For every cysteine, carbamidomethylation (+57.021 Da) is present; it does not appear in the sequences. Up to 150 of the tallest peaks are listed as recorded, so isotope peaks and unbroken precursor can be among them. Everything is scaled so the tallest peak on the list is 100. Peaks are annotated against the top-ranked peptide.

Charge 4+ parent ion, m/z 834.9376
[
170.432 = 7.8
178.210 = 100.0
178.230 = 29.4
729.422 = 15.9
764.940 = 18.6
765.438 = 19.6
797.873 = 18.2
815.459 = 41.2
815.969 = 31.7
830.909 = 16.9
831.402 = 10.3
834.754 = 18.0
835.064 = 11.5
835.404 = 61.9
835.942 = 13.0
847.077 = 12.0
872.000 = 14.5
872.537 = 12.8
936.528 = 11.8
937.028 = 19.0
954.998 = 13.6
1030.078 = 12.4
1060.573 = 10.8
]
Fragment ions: 729.422 [y13++]; 764.940 [y14++ +A]; 815.459 [y15++ +T]; 872.000 [y16++ +I]; 936.528 [y17++ +E]; 797.873 [b14++]; 765.438 [y14++ iso1]; 937.028 [y17++ iso1]
Suggested sequence: ALK[+114.0429]HMDGGQIDGQEITATAVLAPWPRPPPR
Confidence: tentative, 60%

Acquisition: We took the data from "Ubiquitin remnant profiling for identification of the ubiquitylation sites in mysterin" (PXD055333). In terms of species, the sample is from Homo sapiens. Conditions of this sample: strain: HEK293T; material: cells; extract: K-ε-GG ubiquitin remnant peptide enrichment. The digestion used trypsin. Instrument = Orbitrap Fusion Lumos; fragmentation = HCD.